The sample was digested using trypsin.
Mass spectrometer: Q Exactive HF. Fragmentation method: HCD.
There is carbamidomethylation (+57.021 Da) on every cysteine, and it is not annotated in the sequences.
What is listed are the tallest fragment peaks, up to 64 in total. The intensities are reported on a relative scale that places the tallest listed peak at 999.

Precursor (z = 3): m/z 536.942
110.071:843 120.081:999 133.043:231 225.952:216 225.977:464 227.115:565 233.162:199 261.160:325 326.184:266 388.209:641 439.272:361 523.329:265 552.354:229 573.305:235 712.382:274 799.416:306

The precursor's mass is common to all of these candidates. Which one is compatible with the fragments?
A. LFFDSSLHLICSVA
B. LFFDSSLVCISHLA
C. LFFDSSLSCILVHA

C, which is LFFDSSLSCILVHA. Matches among the b and y ions: 2 for A, 2 for B and 7 for C.

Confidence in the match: 0.99
Labelled peaks: y2 +HA 227.12; y3 +V 326.18; y4 +L 439.27; y5 +I 552.35; y6 +C 712.38; y7 +S 799.42; b2 +LF 261.16; a2 233.16; Imm-H 110.07; Imm-F 120.08; Imm-C(cam) 133.04